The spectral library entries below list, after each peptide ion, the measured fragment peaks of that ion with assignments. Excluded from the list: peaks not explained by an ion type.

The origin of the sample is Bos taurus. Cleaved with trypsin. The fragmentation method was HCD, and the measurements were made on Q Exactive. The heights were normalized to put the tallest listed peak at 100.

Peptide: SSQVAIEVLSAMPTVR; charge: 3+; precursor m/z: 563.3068
```text
157.134 (10%) "int AI-CO"
173.128 (12%) "int LS-CO"
175.120 (12%) "y1"
183.113 (12%) "int LS-H2O"
185.129 (15%) "int AI"
201.124 (12%) "int LS"
213.161 (8%) "int VL"
236.647 (15%) "y4^2"
243.134 (11%) "int IE"
299.173 (9%) "int QVA"
314.169 (9%) "int AIE"
402.199 (15%) "b4"
454.278 (12%) "y4-H2O"
472.287 (85%) "y4"
473.230 (10%) "b5"
586.319 (12%) "b6"
603.326 (33%) "y5"
674.367 (36%) "y6"
715.364 (26%) "b7"
761.395 (100%) "y7"
874.481 (25%) "y8"
973.550 (12%) "y9"
```
ID confidence: high